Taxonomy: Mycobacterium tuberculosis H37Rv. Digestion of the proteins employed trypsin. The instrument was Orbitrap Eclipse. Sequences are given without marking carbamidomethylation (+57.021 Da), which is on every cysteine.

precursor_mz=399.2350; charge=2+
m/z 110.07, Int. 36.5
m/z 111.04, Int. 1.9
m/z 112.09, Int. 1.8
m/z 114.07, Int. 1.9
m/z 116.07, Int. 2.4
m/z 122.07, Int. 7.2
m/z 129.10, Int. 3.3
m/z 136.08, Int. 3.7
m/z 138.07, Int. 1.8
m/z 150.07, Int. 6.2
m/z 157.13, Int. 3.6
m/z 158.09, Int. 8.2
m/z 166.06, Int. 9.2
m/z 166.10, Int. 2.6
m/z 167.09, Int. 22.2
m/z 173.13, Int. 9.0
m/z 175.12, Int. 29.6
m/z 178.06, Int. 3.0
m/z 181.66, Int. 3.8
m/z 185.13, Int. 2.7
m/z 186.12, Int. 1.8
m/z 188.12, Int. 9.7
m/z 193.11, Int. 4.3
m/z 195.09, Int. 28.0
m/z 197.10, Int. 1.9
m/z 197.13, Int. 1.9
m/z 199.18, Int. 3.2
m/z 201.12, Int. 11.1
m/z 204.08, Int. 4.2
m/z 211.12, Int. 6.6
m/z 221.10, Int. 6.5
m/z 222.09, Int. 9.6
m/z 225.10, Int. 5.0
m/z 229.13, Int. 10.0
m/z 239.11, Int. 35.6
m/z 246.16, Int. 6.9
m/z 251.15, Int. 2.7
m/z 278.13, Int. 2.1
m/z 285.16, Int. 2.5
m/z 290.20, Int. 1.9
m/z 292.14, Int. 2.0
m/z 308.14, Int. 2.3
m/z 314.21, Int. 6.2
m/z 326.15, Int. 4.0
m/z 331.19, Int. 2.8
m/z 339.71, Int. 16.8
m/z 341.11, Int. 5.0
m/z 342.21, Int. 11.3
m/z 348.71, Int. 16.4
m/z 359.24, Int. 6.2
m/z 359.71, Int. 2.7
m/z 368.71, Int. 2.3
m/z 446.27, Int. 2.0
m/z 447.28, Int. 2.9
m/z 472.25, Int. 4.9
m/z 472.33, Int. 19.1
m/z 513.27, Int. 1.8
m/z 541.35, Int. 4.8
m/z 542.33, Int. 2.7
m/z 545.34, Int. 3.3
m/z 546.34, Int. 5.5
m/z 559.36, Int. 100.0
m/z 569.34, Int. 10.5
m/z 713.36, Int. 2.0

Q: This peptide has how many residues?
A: 7 amino acid residues.

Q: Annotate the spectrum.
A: 175.12 is y1; 246.16 is y2; 359.24 is y3; 472.33 is y4; 559.36 is y5; 348.71 is y6++; 239.11 is b2; 326.15 is b3; 158.09 is y1-NH3; 229.13 is y2-NH3; 342.21 is y3-NH3; 541.35 is y5-H2O; 542.33 is y5-NH3; 339.71 is y6-H2O++; 221.10 is b2-H2O; 308.14 is b3-H2O; 211.12 is a2; 157.13 is int. LA-CO; 173.13 is int. SL-CO; 185.13 is int. LA; 197.10 is int. HS-CO; 201.12 is int. SL; 225.10 is int. HS; 314.21 is int. SLL; 110.07 is imm H; 112.09 is imm R-NH3

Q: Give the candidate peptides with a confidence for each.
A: THSLLAR
Estimated confidence: 0.99

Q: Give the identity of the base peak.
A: The signal at m/z 559.36 corresponds to y5, namely the last 5 residues (SLLAR), charge 1+.